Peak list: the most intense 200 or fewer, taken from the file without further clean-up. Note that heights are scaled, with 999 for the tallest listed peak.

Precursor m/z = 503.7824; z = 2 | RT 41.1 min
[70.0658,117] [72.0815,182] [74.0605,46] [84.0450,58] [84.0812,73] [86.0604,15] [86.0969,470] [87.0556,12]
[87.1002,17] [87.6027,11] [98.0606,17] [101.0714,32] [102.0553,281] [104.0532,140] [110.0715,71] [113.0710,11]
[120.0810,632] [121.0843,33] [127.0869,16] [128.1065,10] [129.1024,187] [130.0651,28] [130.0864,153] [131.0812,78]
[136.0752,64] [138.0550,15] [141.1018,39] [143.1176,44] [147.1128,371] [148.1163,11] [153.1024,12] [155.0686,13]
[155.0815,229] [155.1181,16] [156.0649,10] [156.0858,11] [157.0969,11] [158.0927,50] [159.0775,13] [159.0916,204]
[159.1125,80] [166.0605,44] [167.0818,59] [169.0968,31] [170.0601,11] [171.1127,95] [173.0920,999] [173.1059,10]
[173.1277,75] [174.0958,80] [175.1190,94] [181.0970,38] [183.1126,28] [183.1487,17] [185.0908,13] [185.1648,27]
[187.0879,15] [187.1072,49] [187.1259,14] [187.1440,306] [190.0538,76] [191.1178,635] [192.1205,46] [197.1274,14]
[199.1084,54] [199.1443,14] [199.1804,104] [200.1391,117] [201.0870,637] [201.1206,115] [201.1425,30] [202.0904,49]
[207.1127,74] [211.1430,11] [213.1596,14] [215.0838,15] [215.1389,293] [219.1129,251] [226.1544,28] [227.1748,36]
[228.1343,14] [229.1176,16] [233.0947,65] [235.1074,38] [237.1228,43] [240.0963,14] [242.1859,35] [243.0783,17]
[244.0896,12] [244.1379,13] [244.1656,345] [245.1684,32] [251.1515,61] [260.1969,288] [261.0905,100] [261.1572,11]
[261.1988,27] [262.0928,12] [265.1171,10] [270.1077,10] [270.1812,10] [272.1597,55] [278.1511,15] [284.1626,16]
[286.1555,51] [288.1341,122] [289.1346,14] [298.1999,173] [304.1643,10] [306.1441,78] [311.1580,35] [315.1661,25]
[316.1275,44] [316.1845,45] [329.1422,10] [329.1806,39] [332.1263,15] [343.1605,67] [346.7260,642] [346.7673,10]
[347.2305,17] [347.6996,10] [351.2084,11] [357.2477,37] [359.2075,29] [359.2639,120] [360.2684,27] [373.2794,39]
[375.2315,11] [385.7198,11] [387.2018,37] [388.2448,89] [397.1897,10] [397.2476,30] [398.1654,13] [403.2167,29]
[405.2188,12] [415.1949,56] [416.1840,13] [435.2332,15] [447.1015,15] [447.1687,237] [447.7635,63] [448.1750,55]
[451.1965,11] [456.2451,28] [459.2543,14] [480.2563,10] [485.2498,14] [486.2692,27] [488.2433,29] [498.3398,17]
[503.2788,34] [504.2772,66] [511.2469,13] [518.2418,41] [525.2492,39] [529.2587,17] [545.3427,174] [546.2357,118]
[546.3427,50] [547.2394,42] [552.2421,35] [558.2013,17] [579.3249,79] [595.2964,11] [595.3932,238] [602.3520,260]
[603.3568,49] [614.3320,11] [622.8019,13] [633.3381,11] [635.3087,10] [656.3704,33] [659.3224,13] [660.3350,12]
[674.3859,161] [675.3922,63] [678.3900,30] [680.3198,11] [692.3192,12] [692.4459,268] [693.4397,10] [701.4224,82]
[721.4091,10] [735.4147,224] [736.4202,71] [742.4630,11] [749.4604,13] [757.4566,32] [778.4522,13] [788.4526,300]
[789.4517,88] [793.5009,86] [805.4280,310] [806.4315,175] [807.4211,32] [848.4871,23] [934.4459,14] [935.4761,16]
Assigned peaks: y1 (147.11) | y2 (260.20) | y3 (373.28) | y6 (602.35) | y7 (701.42) | y8 (788.45) | b2 (219.11) | b3 (306.14) | y1-H2O (129.10) | y1-NH3 (130.09) | y2-H2O (242.19) | y8-H2O^2+ (385.72) | y9-H2O^2+ (459.25) | b3-H2O (288.13) | b4-H2O (387.20) | a2 (191.12) | a3 (278.15) | internal GGDL (343.16) | imm(V) (72.08) | imm(K-NH3) (84.08) | imm(L/I) (86.10) | imm(F) (120.08) | imm(L/I) iso1 (87.10) | imm(F) iso1 (121.08) | y1 iso1 (148.12) | a2 iso1 (192.12) | y2 iso1 (261.20) | b3-H2O iso1 (289.13) | y6 iso1 (603.36) | y8 iso1 (789.45)
ID: AFSVGGDLIK (0.99)
Precursor error: +0.7 ppm
Matched intensity: 29%
Backbone bonds with an ion: 6 of 9
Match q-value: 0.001
Organism: Psylliodes chrysocephalus
Apparently also in the isolation window: AEMEWVIK (2+, m/z 503.26): b2 (201.09) | b3 (332.13) | y3 (359.26) | y4 (545.34) | y5 (674.39) | y6 (805.43)

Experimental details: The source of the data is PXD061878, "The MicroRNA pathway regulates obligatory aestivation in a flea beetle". The sample is from Psylliodes chrysocephalus. Enzymatic digestion was performed using trypsin. Which instrument and fragmentation? Q Exactive and HCD.